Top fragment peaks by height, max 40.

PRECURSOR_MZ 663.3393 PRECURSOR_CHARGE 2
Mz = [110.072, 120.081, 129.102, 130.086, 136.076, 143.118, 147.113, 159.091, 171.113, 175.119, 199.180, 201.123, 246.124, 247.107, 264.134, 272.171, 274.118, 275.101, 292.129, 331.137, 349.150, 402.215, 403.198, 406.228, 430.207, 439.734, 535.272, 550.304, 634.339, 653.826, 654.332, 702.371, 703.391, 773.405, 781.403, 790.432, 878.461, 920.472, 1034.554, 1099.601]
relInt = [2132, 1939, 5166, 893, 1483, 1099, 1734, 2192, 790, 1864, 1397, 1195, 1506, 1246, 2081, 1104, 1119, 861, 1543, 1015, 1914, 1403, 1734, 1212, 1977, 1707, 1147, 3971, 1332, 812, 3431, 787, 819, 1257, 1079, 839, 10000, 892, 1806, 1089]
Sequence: QYGVPFVETSAK
Certainty: almost certain
Runners-up: nothing close
Mods: none
Monoisotopic mass: 1324.6663 Da
Error: -1.7 ppm
Intensity explained: 62%
Bond coverage: 8 of 11
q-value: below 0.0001
From protein: Ras-like protein 1 (100114262, A0A7M7G7U4)
Observed mass: 1324.664 Da
Order taken from the database: Q1-Y2, T9-A11
Interpreted peaks: 878.461 is y8, 129.102 is y1-H2O, 654.332 is precursor-H2O^2, 264.134 is a2, 430.207 is b4-H2O, 120.081 is imm. F, 349.150 is b3, 1034.554 is y10, 147.113 is y1, 439.734 is y8^2, 292.129 is b2, 136.076 is imm. Y, 634.339 is y6, 406.228 is y4, 201.123 is y2-NH3, 535.272 is y5, 274.118 is b2-H2O, 781.403 is y7, 331.137 is b3-H2O, 130.086 is y1-NH3, 275.101 is b2-NH3

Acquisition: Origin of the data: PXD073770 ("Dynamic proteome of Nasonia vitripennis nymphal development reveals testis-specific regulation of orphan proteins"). The sample derives from Nasonia vitripennis. Proteomic profiling of heads, legs and testes of Nasonia vitripennis males across four successive pupal stages (white, red-eyed white, bicolor, black nymph), with a focus on testis differentiation. Each tissue and stage was sampled as three independent pools of 64 wasps. Proteolytic enzyme: trypsin. The mass spectrometer was Q Exactive HF.